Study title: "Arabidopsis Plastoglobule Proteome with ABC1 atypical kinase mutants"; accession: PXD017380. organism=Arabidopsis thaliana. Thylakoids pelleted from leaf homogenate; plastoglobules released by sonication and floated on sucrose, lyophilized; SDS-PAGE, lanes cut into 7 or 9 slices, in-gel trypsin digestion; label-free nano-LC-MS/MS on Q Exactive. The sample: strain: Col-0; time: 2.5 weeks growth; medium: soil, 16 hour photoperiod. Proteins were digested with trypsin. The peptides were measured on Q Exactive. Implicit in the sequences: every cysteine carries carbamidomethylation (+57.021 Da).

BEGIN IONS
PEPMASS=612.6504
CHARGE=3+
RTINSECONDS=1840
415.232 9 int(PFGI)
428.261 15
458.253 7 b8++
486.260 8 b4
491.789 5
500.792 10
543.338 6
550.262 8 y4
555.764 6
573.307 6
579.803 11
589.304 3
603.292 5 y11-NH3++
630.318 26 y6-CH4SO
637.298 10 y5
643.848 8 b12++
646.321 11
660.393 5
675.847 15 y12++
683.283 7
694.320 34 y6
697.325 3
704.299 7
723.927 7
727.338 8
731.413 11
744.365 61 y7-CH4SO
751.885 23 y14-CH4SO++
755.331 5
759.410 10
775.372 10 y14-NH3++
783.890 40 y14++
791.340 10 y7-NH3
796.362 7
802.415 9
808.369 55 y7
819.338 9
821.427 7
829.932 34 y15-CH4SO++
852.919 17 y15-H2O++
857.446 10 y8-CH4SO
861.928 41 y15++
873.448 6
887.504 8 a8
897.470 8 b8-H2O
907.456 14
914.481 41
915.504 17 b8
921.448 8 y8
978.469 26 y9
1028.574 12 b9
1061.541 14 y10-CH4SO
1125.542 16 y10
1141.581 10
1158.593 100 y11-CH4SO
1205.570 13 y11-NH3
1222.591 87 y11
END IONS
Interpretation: IK(fo)TDKPFGINGSM(ox)DLR
Confidence: fair
Also possible: (fo)-IKTDKPFGINGSM(ox)DLR (speculative)